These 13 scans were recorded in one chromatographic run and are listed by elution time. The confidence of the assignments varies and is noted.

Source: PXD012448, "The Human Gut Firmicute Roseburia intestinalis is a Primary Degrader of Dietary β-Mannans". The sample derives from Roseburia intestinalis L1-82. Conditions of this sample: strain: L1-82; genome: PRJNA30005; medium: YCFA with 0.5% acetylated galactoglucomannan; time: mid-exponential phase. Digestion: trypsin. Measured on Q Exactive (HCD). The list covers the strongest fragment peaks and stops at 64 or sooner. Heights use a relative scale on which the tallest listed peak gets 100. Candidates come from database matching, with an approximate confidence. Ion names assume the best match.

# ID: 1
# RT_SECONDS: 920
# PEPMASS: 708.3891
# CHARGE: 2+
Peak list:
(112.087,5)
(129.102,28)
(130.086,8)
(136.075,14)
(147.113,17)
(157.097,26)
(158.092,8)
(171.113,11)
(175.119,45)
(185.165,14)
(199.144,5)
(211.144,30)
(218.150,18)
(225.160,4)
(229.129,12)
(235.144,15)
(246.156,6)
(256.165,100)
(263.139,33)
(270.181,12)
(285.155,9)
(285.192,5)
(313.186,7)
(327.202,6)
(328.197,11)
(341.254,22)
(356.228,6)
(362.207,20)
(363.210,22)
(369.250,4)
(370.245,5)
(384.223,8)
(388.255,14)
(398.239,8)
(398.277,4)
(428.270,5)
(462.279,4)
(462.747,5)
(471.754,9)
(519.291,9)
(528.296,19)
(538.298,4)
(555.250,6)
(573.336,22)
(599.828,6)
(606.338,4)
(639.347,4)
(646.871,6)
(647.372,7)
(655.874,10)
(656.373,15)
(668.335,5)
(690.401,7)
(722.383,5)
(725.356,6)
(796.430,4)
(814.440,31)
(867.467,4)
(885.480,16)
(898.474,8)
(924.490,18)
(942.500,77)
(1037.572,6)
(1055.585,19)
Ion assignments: no ion series assigned
Leading candidate: none found

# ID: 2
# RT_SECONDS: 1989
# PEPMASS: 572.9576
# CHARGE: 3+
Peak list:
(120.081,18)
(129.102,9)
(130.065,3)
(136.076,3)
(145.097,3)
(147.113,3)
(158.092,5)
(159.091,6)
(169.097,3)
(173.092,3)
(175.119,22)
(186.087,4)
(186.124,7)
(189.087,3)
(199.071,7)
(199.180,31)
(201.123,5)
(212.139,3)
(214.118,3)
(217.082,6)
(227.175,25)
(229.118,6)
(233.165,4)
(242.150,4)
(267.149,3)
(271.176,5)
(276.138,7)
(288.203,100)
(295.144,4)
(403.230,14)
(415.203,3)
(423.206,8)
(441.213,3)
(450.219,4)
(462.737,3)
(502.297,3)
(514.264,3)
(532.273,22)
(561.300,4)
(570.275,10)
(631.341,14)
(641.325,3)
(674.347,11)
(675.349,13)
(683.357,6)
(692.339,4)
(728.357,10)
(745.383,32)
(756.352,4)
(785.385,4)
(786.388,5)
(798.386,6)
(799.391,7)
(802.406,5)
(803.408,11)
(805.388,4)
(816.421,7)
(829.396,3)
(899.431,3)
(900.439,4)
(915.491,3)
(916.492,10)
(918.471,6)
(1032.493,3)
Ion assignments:
* 175.119 = y1 +R
* 288.203 = y2 +I
* 403.230 = y3 +D
* 532.273 = y4 +E
* 631.341 = y5 +V
* 745.383 = y6 +N
* 816.421 = y7 +A
* 1032.493 = y9 +DT
* 276.138 = b2 +M[Oxidation]K
* 423.206 = b3 +F
* 570.275 = b4 +F
* 683.357 = b5 +I
* 798.386 = b6 +D
* 899.431 = b7 +T
* 450.219 = b7++
* 158.092 = y1-NH3
* 271.176 = y2-NH3
* 514.264 = y4-H2O
* 728.357 = y6-NH3
* 799.391 = y7-NH3
* 900.439 = y8-NH3
* 212.139 = b2-CH4SO
* 441.213 = b7-H2O++
* 145.097 = int TA-CO
* 173.092 = int TA
* 186.087 = int AN
* 186.124 = int NV-CO
* 189.087 = int DT-CO
* 199.071 = int DT-H2O
* 201.123 = int ID-CO
* 214.118 = int NV
* 217.082 = int DT
* 229.118 = int ID
* 267.149 = int FF-CO
* 295.144 = int FF
* 120.081 = immonium F
Leading candidate: M[Oxidation]KFFIDTANVEDIR selected as M+2 - 0.99
Mods: oxidation on M1; Protein: Probable transaldolase (fsa, C7GDM0)

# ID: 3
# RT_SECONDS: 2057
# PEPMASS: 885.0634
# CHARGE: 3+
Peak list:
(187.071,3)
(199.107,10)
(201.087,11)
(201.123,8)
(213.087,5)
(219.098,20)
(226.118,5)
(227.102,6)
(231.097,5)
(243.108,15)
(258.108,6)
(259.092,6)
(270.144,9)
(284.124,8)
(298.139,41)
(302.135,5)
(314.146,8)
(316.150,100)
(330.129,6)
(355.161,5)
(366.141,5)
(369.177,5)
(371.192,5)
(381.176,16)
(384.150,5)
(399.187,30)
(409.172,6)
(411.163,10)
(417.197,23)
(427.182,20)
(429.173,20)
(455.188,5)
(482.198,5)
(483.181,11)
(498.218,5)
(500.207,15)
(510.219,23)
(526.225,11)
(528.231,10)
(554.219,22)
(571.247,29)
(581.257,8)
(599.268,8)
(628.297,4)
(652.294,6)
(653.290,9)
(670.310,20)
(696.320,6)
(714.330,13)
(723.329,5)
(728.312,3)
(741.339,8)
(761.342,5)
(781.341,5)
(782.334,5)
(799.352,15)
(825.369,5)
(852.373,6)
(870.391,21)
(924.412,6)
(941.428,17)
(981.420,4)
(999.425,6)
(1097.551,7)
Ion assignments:
* 219.098 = y2 +AE
* 316.150 = y3 +P
* 417.197 = y4 +T
* 714.330 = y7 +PAE
* 243.108 = b3 +[Carbamidomethyl]-GGA
* 314.146 = b4 +A
* 429.173 = b5 +D
* 500.207 = b6 +A
* 571.247 = b7 +A
* 670.310 = b8 +V
* 799.352 = b9 +E
* 870.391 = b10 +A
* 941.428 = b11 +A
* 201.087 = y2-H2O
* 298.139 = y3-H2O
* 399.187 = y4-H2O
* 528.231 = y5-H2O
* 599.268 = y6-H2O
* 696.320 = y7-H2O
* 825.369 = y8-H2O
* 411.163 = b5-H2O
* 482.198 = b6-H2O
* 781.341 = b9-H2O
* 187.071 = int AD
* 199.107 = int TP
* 213.087 = int ET-H2O
* 227.102 = int EP
* 231.097 = int ET
* 258.108 = int AAD
* 259.092 = int EE
* 270.144 = int TPA
* 284.124 = int ETA-H2O
* 302.135 = int ETA
* 330.129 = int AEE
* 369.177 = int EAAP
* 371.192 = int AAVE
* 427.182 = int PAEE
Leading candidate: [Carbamidomethyl]-GGAADAAVEAAPAEETAAAEEPAETPAE - 0.35

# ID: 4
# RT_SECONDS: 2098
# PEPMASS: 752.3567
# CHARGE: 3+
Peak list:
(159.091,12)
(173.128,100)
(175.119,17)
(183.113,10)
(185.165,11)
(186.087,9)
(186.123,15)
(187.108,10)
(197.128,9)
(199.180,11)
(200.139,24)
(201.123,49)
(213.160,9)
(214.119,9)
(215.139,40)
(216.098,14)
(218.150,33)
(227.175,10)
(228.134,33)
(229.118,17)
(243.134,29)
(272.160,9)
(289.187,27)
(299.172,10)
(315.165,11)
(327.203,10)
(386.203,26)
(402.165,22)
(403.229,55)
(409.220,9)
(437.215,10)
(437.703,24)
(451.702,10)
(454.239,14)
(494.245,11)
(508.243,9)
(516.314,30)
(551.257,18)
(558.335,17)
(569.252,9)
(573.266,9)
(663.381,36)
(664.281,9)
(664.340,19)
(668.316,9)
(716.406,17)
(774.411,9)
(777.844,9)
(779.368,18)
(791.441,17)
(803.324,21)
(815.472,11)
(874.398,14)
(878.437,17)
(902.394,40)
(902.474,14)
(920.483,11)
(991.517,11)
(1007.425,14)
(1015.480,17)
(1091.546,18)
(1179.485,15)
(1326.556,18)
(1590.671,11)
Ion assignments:
* 175.119 = y1 +R
* 569.252 = y4 +YAC[Carbamidomethyl]
* 668.316 = y5 +V
* 1007.425 = y8 +HSD
* 1179.485 = y10 +GD
* 1326.556 = y11 +F
* 777.844 = y13++ +N[Deamidated]I
* 201.123 = b2 +TV
* 272.160 = b3 +A
* 183.113 = b2-H2O
* 173.128 = a2
Leading candidate: TVATQSLN[Deamidated]IFGDHSDVYAC[Carbamidomethyl]R - 0.60; TVATQSLNIFGDHSDVYAC[Carbamidomethyl]R selected as M+1 - 0.25
Either deamidation, or the instrument picked a heavier isotope.
Protein: Pyruvate:ferredoxin oxidoreductase (nifJ, C7GD83)

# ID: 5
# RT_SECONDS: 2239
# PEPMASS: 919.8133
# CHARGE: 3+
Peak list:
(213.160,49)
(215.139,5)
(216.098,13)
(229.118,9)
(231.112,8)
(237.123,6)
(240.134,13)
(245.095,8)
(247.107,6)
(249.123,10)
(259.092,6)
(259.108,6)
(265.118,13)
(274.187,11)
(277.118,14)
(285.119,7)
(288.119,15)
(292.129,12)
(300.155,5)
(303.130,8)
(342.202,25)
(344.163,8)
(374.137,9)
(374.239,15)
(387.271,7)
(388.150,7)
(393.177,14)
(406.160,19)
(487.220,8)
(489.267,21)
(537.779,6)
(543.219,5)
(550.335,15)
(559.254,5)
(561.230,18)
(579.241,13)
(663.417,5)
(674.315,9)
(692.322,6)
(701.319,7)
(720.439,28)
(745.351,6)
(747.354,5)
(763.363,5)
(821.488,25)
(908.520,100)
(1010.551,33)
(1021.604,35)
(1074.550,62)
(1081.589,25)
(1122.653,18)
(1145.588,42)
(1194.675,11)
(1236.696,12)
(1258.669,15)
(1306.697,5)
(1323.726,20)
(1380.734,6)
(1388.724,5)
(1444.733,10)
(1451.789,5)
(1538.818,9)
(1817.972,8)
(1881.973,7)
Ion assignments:
* 274.187 = y2 +VR
* 387.271 = y3 +I
* 550.335 = y4 +Y
* 663.417 = y5 +I
* 720.439 = y6 +G
* 821.488 = y7 +T
* 908.520 = y8 +S
* 1021.604 = y9 +I
* 1122.653 = y10 +T
* 1236.696 = y11 +N
* 1323.726 = y12 +S
* 1451.789 = y13 +Q
* 1538.818 = y14 +S
* 1881.973 = y17 +PM[Oxidation]V
* 213.160 = b2 +IV
* 342.202 = b3 +E
* 489.267 = b4 +F
* 747.354 = b6 +EE
* 1306.697 = y12-NH3
* 1817.972 = y17-CH4SO
* 215.139 = int TI
* 216.098 = int SQ
* 229.118 = int VE
* 245.095 = int PM[Oxidation]
* 249.123 = int EF-CO
* 259.092 = int EE
* 259.108 = int EF-H2O
* 277.118 = int EF
* 285.119 = int SQS-H2O
* 303.130 = int SQS
* 344.163 = int PM[Oxidation]V
* 388.150 = int EFE-H2O
* 406.160 = int EFE
* 559.254 = int PM[Oxidation]VSQ
Leading candidate: IVEFEEKPM[Oxidation]VSQSNTISTGIYIVR selected as M+1 - 0.99
Mods: oxidation on M9; Protein: Glucose-1-phosphate adenylyltransferase (glgD, C7G8C4)

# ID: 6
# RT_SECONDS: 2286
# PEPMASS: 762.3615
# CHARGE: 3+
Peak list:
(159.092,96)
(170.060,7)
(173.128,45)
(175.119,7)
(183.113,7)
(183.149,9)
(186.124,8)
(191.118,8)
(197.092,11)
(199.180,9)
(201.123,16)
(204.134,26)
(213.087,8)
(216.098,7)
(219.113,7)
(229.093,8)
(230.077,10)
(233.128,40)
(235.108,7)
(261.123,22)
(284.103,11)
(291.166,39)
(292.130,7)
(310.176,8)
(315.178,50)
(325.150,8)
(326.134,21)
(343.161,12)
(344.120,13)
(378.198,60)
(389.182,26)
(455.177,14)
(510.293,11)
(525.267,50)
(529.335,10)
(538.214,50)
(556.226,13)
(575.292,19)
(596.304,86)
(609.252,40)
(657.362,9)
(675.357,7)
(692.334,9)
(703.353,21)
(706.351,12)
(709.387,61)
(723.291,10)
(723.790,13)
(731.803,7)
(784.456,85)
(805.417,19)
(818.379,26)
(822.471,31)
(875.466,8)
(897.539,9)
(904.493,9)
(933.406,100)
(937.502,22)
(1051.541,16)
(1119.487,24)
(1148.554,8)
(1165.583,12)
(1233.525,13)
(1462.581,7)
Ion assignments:
* 204.134 = y2 +GK
* 291.166 = y3 +S
* 378.198 = y4 +S
* 525.267 = y5 +F
* 596.304 = y6 +A
* 709.387 = y7 +L
* 822.471 = y8 +L
* 937.502 = y9 +D
* 1051.541 = y10 +N
* 1165.583 = y11 +N
* 315.178 = b3 +SAR
* 575.292 = b5 +PY
* 703.353 = b6 +Q
* 818.379 = b7 +D
* 933.406 = b8 +D
* 1119.487 = b9 +W
* 1233.525 = b10 +N
* 731.803 = b12++ +ND
* 186.124 = y2-H2O
* 1148.554 = y11-NH3
* 723.291 = b12-NH3++
* 675.357 = a6
* 191.118 = int AF-CO
* 219.113 = int AF
* 229.093 = int NN
* 230.077 = int ND
* 233.128 = int PY-CO
* 235.108 = int FS
* 261.123 = int PY
* 292.130 = int YQ
* 343.161 = int NDL
* 344.120 = int NND
* 389.182 = int PYQ
* 159.092 = immonium W
* 723.790 = b12-NH3++ isotope
Leading candidate: SARPYQDDWNNDLLAFSSGK selected as M+1 - 0.99
Mods: none; Protein: ABC transporter, solute-binding protein (RIL182_01477, C7GF55)

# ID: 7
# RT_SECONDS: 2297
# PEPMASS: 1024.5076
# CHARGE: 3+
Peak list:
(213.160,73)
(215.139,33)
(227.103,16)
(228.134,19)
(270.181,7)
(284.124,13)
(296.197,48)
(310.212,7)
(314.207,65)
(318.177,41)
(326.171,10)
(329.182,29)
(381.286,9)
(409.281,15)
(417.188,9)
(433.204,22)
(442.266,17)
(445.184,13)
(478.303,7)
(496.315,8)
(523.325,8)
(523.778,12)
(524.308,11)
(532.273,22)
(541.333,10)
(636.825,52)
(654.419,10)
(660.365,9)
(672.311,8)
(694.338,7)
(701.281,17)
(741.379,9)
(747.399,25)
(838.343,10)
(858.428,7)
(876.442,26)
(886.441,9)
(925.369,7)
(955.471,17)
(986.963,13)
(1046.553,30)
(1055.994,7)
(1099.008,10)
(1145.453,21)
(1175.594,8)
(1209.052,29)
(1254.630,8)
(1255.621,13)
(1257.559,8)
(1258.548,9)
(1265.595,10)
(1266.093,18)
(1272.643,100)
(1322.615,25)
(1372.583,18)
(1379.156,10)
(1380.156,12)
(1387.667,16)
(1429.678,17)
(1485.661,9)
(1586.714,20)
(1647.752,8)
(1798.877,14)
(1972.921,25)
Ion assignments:
* 318.177 = y3 +GNK
* 433.204 = y4 +D
* 532.273 = y5 +V
* 660.365 = y6 +K
* 747.399 = y7 +S
* 876.442 = y8 +E
* 1046.553 = y10 +GL
* 523.778 = y10++
* 1175.594 = y11 +E
* 1272.643 = y12 +P
* 636.825 = y12++
* 1387.667 = y13 +D
* 694.338 = y13++
* 1647.752 = y15 +ME
* 1972.921 = y18 +PVE
* 986.963 = y18++
* 1099.008 = y20++ +SH
* 1209.052 = y22++ +GY
* 1265.595 = y23++ +L
* 1322.615 = y24++ +N
* 1379.156 = y25++ +L
* 1429.678 = y26++ +T
* 213.160 = b2 +VL
* 314.207 = b3 +T
* 541.333 = b5 +LN
* 654.419 = b6 +L
* 1798.877 = b16
* 858.428 = y8-H2O
* 1254.630 = y12-H2O
* 1255.621 = y12-NH3
* 296.197 = b3-H2O
* 409.281 = b4-H2O
* 523.325 = b5-H2O
* 524.308 = b5-NH3
* 215.139 = int LT
* 227.103 = int PE
* 228.134 = int LN
* 284.124 = int PEG
* 326.171 = int PVE
* 329.182 = int TLN
* 442.266 = int LTLN
* 445.184 = int GYSH
* 701.281 = int PVEMED
* 1266.093 = y23++ isotope
Leading candidate: VLTLNLGYSHPVEMEDPEGLESKVDGNK selected as M+1 - 0.99
Mods: none; Protein: Large ribosomal subunit protein uL6 (rplF, A0AAQ2UDQ9)

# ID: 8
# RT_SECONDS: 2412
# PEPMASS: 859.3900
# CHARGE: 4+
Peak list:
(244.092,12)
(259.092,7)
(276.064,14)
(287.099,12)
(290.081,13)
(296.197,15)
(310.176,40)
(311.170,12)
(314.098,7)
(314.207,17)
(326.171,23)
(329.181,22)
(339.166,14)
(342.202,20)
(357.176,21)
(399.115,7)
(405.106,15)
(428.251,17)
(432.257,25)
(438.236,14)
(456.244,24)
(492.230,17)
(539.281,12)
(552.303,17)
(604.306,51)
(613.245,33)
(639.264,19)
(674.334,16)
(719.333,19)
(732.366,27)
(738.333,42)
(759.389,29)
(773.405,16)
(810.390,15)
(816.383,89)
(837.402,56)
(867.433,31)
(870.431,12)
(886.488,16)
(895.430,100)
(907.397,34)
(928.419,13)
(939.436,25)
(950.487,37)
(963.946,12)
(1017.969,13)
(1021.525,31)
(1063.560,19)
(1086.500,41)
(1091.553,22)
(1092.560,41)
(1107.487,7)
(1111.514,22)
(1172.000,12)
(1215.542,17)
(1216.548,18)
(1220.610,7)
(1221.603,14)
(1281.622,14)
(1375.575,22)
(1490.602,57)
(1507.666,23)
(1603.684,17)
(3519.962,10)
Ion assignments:
* 432.257 = y4
* 604.306 = y6 +GD
* 719.333 = y7 +N[Deamidated]
* 816.383 = y8 +P
* 1111.514 = y11 +SAH
* 1281.622 = y13 +GI
* 907.397 = y17++
* 963.946 = y18++ +I
* 1107.487 = y21++ +GDD
* 1172.000 = y22++ +E
* 732.366 = b6
* 895.430 = b7 +Y
* 1091.553 = b9 +PV
* 1220.610 = b10 +E
* 1507.666 = b13 +GDD
* 867.433 = a7
* 1063.560 = a9
* 326.171 = int PVE
* 329.181 = int GISA
* 613.245 = int PVEGDD
* 1092.560 = b9 isotope
* 1221.603 = b10 isotope
Leading candidate: LREEFGYPVEGDDIGEC[Carbamidomethyl]WGISAHPN[Deamidated]GDGTVR selected as M+1 - 0.90
Mods: carbamidomethylation on C17 and deamidation on N25

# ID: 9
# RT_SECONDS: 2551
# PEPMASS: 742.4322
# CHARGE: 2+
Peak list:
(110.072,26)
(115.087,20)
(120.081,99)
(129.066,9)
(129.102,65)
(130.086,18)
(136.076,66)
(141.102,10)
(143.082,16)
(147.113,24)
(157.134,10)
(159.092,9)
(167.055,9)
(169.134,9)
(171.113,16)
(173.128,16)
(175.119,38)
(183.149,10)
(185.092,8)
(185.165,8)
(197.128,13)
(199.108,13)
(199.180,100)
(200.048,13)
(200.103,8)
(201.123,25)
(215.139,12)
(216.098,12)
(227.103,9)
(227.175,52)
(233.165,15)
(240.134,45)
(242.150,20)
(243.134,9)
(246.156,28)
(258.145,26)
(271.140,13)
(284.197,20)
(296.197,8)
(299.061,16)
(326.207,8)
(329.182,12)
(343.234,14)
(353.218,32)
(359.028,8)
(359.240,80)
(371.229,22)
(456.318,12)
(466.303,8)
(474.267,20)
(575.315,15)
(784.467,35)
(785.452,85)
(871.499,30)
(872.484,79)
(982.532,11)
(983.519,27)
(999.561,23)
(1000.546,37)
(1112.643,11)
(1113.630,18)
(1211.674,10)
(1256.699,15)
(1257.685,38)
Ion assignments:
* 175.119 = y1 +R
* 246.156 = y2 +A
* 359.240 = y3 +L
* 474.267 = y4 +N[Deamidated]
* 575.315 = y5 +T
* 785.452 = y7 +PI
* 872.484 = y8 +S
* 1000.546 = y9 +Q
* 1113.630 = y10 +L
* 1257.685 = y12 +GS
* 227.175 = b2 +LL
* 284.197 = b3 +G
* 371.229 = b4 +S
* 982.532 = y9-H2O
* 983.519 = y9-NH3
* 353.218 = b4-H2O
* 466.303 = b5-H2O
* 199.180 = a2
* 343.234 = a4
* 171.113 = int LG
* 173.128 = int SL-CO
* 185.092 = int SP
* 197.128 = int IT-H2O
* 201.123 = int SL
* 215.139 = int IT
* 216.098 = int QS
* 240.134 = int LGS-H2O
* 242.150 = int LQ
* 258.145 = int LGS
* 329.182 = int SLQ
Leading candidate: LLGSLQSPITN[Deamidated]LAR - 0.99
Mods: deamidation on N11; Protein: Large ribosomal subunit protein uL10 (rplJ, C7G6S3)

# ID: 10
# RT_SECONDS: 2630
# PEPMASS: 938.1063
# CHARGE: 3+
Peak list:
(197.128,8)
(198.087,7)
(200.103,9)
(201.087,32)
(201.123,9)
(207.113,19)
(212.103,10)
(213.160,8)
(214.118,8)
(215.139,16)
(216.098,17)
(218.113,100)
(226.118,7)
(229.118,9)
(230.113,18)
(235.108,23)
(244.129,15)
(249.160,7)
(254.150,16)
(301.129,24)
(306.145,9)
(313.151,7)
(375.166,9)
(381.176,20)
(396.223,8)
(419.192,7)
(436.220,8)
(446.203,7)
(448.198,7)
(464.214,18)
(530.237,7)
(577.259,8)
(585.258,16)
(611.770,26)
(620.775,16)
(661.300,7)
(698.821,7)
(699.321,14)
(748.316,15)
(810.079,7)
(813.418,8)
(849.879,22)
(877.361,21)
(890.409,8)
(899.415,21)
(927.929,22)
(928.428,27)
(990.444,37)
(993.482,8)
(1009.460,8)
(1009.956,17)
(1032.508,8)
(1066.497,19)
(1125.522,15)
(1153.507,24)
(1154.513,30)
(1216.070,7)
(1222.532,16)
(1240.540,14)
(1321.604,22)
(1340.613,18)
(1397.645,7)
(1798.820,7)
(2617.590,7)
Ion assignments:
* 218.113 = y2 +AQ
* 381.176 = y3 +Y
* 301.129 = b2 +YH
* 448.198 = b3 +F
* 585.258 = b4 +H
* 748.316 = b5 +Y
* 877.361 = b6 +E
* 990.444 = b7 +L
* 1153.507 = b8 +Y
* 577.259 = b8++
* 1240.540 = b9 +S
* 620.775 = b9++
* 698.821 = b11++ +VG
* 849.879 = b14++ +SSQ
* 899.415 = b15++ +V
* 927.929 = b16++ +G
* 1009.460 = b17++ +Y
* 1216.070 = b22++
* 200.103 = y2-H2O
* 201.087 = y2-NH3
* 1222.532 = b9-H2O
* 611.770 = b9-H2O++
* 1321.604 = b10-H2O
* 661.300 = b10-H2O++
* 890.409 = b15-H2O++
* 1125.522 = a8
* 198.087 = int SQ-H2O
* 207.113 = int AY-CO
* 212.103 = int ASA-H2O
* 216.098 = int SQ
* 226.118 = int SVG-H2O
* 230.113 = int ASA
* 235.108 = int AY
* 244.129 = int SVG
* 306.145 = int AAY
* 699.321 = b11++ isotope
* 928.428 = b16++ isotope
* 1009.956 = b17++ isotope
* 1154.513 = b8 isotope
Leading candidate: YHFHYELYSVGSSQVGYIASAAYAQ selected as M+1 - 0.90
Mods: none

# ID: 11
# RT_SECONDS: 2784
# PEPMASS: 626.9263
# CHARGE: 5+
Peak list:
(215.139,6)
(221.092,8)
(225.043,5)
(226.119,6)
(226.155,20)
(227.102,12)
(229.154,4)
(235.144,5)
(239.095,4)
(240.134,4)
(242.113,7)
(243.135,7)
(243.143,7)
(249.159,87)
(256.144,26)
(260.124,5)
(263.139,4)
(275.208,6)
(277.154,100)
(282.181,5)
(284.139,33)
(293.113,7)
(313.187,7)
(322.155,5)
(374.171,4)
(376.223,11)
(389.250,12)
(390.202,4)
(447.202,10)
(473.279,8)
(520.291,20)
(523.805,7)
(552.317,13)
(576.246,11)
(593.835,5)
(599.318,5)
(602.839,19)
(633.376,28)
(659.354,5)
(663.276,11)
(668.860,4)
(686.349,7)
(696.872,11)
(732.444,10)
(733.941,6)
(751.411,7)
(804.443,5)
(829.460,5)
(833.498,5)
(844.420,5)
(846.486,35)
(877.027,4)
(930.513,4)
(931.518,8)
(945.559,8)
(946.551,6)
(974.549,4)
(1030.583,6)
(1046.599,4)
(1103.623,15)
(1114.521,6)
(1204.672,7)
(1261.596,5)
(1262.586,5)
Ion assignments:
* 275.208 = y2 +KK
* 389.250 = y3 +N
* 520.291 = y4 +M
* 633.376 = y5 +L
* 732.444 = y6 +V
* 846.486 = y7 +N
* 945.559 = y8 +V
* 1046.599 = y9 +T
* 523.805 = y9++
* 1103.623 = y10 +G
* 552.317 = y10++
* 1204.672 = y11 +T
* 602.839 = y11++
* 696.872 = y13++ +GM
* 277.154 = b2 +LY
* 376.223 = b3 +V
* 473.279 = b4 +P
* 659.354 = b5 +W
* 829.460 = y7-NH3
* 593.835 = y11-H2O++
* 249.159 = a2
* 226.155 = int PK
* 227.102 = int PE
* 235.144 = int YV-CO
* 242.113 = int TGT-H2O
* 243.143 = int NK
* 256.144 = int PW-CO
* 260.124 = int TGT
* 263.139 = int YV
* 284.139 = int PW
* 293.113 = int YE
* 313.187 = int SPK
* 374.171 = int PEF
* 447.202 = int PWY
* 576.246 = int PWYE
* 599.318 = int PKPEF
* 663.276 = int PWYES
Leading candidate: LYVPWYESPKPEFTGMTGTVNVLMNKK selected as M+1 - 0.99
Mods: none; Protein: Uncharacterized protein (RIL182_01434, C7GGY8)

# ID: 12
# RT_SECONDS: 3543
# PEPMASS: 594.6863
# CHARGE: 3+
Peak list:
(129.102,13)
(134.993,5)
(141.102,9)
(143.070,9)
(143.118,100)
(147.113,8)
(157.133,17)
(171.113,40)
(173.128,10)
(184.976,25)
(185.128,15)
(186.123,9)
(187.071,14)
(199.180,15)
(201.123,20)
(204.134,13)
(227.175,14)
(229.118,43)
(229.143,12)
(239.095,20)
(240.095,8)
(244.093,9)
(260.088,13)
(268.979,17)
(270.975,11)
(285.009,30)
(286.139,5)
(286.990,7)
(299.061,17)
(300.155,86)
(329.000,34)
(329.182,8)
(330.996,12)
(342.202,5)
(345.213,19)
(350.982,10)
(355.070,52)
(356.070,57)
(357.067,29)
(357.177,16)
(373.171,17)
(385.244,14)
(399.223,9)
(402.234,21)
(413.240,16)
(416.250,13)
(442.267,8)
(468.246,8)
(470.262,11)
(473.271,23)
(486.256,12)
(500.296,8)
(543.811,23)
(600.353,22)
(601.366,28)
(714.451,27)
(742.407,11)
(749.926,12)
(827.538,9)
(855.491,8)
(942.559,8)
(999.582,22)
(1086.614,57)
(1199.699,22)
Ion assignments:
* 147.113 = y1 +K
* 345.213 = y3 +PT
* 416.250 = y4 +A
* 601.366 = y5 +K[Carbamidomethyl]
* 714.451 = y6 +L
* 827.538 = y7 +I
* 942.559 = y8 +D
* 999.582 = y9 +G
* 500.296 = y9++
* 1086.614 = y10 +S
* 543.811 = y10++
* 1199.699 = y11 +L
* 600.353 = y11++
* 749.926 = y14++ +DAI
* 171.113 = b2 +GI
* 399.223 = b4 +ID
* 470.262 = b5 +A
* 129.102 = y1-H2O
* 143.118 = a2
* 442.267 = a5
* 260.088 = int SGD
* 286.139 = int GDI
* 300.155 = int IDA
* 342.202 = int IID
* 373.171 = int LSGD
* 385.244 = int AILS
* 413.240 = int IIDA
Leading candidate: GIIDAILSGDILK[Carbamidomethyl]APTK - 0.55; GIIDAILSGDILKAPTK[Carbamidomethyl] - 0.15
Too few site-determining ions to place the modification firmly.

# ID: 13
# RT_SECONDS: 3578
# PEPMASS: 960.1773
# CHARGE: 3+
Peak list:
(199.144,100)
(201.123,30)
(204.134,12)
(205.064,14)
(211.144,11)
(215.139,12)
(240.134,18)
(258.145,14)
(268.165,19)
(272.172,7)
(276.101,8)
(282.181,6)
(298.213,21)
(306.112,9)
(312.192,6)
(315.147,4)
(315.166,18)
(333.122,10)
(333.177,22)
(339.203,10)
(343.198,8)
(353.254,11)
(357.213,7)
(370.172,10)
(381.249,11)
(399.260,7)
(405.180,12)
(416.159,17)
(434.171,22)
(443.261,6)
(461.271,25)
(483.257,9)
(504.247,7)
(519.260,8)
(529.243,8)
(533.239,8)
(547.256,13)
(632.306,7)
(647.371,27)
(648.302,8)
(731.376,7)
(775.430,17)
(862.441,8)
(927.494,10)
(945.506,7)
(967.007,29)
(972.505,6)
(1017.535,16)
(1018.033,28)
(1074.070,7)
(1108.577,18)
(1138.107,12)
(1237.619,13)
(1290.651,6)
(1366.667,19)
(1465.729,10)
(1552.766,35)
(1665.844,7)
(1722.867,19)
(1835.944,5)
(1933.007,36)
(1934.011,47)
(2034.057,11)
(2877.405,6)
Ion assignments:
* 204.134 = y2 +GK
* 333.177 = y3 +E
* 461.271 = y4 +K
* 647.371 = y6 +SV
* 775.430 = y7 +Q
* 1108.577 = y9 +FW
* 1237.619 = y10 +E
* 1366.667 = y11 +E
* 1465.729 = y12 +V
* 1552.766 = y13 +S
* 1665.844 = y14 +L
* 1722.867 = y15 +G
* 1835.944 = y16 +I
* 1933.007 = y17 +P
* 967.007 = y17++
* 2034.057 = y18 +T
* 1017.535 = y18++
* 1074.070 = y19++ +I
* 1138.107 = y21++ +GA
* 1290.651 = y24++ +TGM[Oxidation]
* 199.144 = b2 +VV
* 298.213 = b3 +V
* 399.260 = b4 +T
* 731.376 = b8
* 945.506 = b10 +IT
* 315.166 = y3-H2O
* 443.261 = y4-H2O
* 381.249 = b4-H2O
* 927.494 = b10-H2O
* 201.123 = int VT
* 205.064 = int GM[Oxidation]
* 211.144 = int PI
* 215.139 = int IT
* 240.134 = int KE-H2O
* 258.145 = int KE
* 268.165 = int PIG
* 276.101 = int M[Oxidation]GA
* 306.112 = int TGM[Oxidation]
* 312.192 = int ITP
* 315.147 = int WQ
* 333.122 = int GM[Oxidation]GA
* 339.203 = int VKE-H2O
* 343.198 = int GAIT
* 357.213 = int VKE
* 405.180 = int VTGM[Oxidation]
* 1018.033 = y18++ isotope
* 1934.011 = y17 isotope
Leading candidate: VVVTGM[Oxidation]GAITPIGLSVEEFWQSVKEGK selected as M+1 - 0.99
Mods: oxidation on M6; Protein: 3-oxoacyl-[acyl-carrier-protein] synthase 2 (fabF, A0AAQ2Z629)